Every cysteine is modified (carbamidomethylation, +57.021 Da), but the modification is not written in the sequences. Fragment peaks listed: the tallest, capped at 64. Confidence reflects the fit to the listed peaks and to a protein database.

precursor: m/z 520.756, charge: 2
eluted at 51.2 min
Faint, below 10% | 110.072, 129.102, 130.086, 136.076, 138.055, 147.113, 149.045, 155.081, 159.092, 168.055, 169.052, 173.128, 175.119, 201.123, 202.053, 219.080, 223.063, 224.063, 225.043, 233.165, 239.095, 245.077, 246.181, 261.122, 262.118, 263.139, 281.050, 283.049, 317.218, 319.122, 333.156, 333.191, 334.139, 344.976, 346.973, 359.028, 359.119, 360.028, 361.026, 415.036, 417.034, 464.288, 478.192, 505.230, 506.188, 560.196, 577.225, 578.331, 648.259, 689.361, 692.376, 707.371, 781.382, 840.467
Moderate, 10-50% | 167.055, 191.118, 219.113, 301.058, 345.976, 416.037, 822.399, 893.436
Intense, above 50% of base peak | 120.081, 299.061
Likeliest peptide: FADENFAVK
Match probability: 99%
Molecular formula: C48H69N11O15
Calculated mass: 1039.4975 Da
Matched intensity: 52%
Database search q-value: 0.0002
Source protein: Peptidyl-prolyl cis-trans isomerase (A0A0F7SEU3)
Species: Phaffia rhodozyma
Assignments:
120.081,Imm-F
191.118,a2
822.399,y7
893.436,y8
219.113,b2
147.113,y1
577.225,b5
129.102,y1-H2O
707.371,y6
317.218,y3
578.331,y5
506.188,internal DENF
246.181,y2
130.086,y1-NH3
359.119,internal DEN
333.156,internal NFA
334.139,b3
464.288,y4
245.077,internal DE
560.196,b5-NH3
262.118,internal NF
689.361,y6-H2O

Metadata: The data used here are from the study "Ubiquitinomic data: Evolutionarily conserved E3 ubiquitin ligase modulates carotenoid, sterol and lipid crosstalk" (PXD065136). The sample was prepared from Phaffia rhodozyma. Sample details: strain: CBS 6938; material: cells; time: 12 h culture; extract: K-ε-GG ubiquitin remnant peptide enrichment. Proteins were proteolysed with trypsin. Data were collected with HCD fragmentation on Q Exactive HF-X.